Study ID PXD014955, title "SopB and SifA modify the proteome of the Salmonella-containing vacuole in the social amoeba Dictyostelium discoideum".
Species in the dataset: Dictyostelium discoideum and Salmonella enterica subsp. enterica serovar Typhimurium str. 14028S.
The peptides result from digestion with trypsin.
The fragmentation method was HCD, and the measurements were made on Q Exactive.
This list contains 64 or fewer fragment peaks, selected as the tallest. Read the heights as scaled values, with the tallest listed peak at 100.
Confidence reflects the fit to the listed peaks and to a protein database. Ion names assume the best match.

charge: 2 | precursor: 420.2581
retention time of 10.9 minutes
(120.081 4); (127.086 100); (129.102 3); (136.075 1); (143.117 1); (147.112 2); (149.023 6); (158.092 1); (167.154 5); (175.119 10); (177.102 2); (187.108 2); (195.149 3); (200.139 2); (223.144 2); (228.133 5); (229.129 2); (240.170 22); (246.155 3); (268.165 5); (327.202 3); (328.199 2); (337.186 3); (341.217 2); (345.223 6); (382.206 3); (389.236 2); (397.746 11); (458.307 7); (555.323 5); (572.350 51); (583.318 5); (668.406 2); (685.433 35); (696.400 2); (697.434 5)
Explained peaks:
175.119 → y1
246.155 → y2
345.223 → y3
458.307 → y4
572.350 → y5
685.433 → y6
268.165 → b2
382.206 → b3
158.092 → y1-NH3
229.129 → y2-NH3
328.199 → y3-NH3
555.323 → y5-NH3
668.406 → y6-NH3
127.086 → a1
240.170 → a2
200.139 → int LN-CO
228.133 → int LN
327.202 → int NLV
341.217 → int LNL
Candidate: [+57.0215]-PLNLVAR
Confidence: 80%
Observed mass: 838.502 Da